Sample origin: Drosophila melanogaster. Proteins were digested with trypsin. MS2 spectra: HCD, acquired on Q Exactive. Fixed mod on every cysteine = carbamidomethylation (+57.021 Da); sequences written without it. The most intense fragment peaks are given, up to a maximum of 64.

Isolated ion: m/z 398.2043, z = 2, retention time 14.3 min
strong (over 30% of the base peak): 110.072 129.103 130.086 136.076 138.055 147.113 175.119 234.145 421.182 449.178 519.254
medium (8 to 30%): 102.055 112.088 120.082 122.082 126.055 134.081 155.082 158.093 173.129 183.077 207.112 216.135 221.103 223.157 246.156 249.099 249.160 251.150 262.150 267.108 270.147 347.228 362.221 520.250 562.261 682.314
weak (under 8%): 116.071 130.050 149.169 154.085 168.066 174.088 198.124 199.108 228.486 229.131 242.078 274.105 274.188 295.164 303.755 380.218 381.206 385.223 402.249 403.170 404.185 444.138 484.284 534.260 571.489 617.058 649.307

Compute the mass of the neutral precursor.
794.394 Da, where the mass equals 2 times (m/z − 1.00728).

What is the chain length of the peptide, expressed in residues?
It has 7 residues.

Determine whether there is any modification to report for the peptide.
Yes, list cyclisation to pyroglutamate on the N-terminus.

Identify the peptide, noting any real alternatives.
{"[-17.0265]-QAEHLSK": "99%"}

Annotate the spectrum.
- y1, 147.113
- y2, 234.145
- y3, 347.228
- y4, 484.284
- b2, 183.077
- b4, 449.178
- b5, 562.261
- y1-H2O, 129.103
- y1-NH3, 130.086
- y2-H2O, 216.135
- a2, 155.082
- a4, 421.182
- immonium E, 102.055
- immonium H, 110.072

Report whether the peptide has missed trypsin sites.
No.

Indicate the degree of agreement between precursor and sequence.
The theoretical m/z is 398.2034, which gives an error of +2.2 ppm.

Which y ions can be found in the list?
y1, y2, y3 and y4.